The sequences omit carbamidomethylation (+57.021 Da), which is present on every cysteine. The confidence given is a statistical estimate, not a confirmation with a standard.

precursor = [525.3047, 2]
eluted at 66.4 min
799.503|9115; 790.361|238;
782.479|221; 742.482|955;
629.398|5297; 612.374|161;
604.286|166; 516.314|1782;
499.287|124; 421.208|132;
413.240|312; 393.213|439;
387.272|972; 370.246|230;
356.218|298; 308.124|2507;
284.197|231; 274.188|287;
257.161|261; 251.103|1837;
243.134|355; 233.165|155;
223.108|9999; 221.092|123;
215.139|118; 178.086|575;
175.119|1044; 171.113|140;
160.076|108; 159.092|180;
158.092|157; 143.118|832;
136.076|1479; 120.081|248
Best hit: SYGILELVR - 0.99
Formula: C48H80N12O14; Theoretical neutral mass: 1048.5917 Da; Precursor error: +3.0 ppm; Intensity explained: 96%; Bonds covered: 7 of 8; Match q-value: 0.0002; Protein match: Acetolactate synthase small subunit (ilvN, A0A857DJ95); Protein's organism: Dehalobacter restrictus
Annotated peaks: 136.08 imm(Y), 143.12 int(GI-CO), 158.09 y1-NH3, 171.11 int(GI), 175.12 y1, 215.14 int(LE-CO), 221.09 int(YG), 223.11 a2, 243.13 int(LE), 251.10 b2, 257.16 y2-NH3, 274.19 y2, 284.20 int(GIL), 308.12 b3, 356.22 int(ILE), 370.25 y3-NH3, 387.27 y3, 393.21 a4, 413.24 int(GILE), 421.21 b4, 499.29 y4-NH3, 516.31 y4, 612.37 y5-NH3, 629.40 y5, 742.48 y6, 782.48 y7-NH3, 799.50 y7

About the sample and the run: The biological material was derived from Dehalobacter restrictus. The protease here was trypsin. For these measurements the instrument was Orbitrap Exploris 480 and fragmentation was done by HCD.